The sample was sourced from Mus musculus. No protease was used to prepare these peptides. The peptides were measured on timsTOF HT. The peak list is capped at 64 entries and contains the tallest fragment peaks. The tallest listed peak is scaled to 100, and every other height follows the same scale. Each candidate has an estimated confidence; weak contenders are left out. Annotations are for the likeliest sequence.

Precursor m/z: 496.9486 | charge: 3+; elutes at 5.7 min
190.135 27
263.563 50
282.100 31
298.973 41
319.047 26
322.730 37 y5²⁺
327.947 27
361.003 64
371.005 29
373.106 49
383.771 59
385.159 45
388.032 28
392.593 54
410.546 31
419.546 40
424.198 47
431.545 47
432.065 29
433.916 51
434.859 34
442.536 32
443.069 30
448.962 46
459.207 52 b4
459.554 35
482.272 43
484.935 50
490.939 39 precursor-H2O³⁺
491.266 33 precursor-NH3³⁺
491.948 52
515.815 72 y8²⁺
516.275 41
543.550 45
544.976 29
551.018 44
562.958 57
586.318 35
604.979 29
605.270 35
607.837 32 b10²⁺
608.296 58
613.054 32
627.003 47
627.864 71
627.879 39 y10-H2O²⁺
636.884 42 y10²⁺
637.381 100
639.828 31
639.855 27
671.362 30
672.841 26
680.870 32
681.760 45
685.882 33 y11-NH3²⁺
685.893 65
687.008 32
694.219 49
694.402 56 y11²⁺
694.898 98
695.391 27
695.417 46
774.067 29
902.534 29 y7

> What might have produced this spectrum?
{"TDEIKEEKKIQK": "99%"}

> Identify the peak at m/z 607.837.
m/z 607.837 is due to b10²⁺, that is, the first 10 residues (TDEIKEEKKI), charge 2+.

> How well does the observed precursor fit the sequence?
Referenced to the computed m/z of 496.9471, the error is +3.0 ppm.

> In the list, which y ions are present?
y5, y7, y8, y10 and y11.

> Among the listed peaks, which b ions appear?
b4 and b10.